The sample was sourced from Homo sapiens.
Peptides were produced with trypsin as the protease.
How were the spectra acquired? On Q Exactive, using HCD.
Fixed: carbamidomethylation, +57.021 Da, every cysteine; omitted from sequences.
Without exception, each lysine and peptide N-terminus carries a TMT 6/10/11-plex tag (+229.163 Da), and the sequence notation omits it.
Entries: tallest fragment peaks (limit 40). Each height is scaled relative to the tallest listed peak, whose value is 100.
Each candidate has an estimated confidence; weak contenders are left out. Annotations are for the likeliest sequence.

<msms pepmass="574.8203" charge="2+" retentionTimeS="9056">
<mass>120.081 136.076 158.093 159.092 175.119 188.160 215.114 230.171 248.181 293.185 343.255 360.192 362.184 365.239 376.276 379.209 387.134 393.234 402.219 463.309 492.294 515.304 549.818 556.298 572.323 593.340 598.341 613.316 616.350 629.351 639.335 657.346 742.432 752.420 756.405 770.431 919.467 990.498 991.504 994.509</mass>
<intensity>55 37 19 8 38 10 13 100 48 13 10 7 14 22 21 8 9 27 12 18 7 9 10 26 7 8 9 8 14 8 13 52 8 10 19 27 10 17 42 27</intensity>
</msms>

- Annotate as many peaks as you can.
  230.171 is cleaved tag, 120.081 is imm. F, 657.346 is b3, 175.119 is y1, 136.076 is imm. Y, 393.234 is b1, 770.431 is b4, 556.298 is b2, 365.239 is a1, 158.093 is y1-NH3, 756.405 is y6, 362.184 is y3-NH3, 639.335 is b3-H2O, 215.114 is y2-NH3, 752.420 is b4-H2O, 629.351 is a3, 593.340 is y5, 379.209 is y3, 742.432 is a4, 492.294 is y4

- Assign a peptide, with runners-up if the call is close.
  YYTLFGR
Estimated probability: 99%
Other candidates: none

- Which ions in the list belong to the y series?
  y1, y3, y4, y5 and y6.

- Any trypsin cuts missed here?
  Zero missed sites.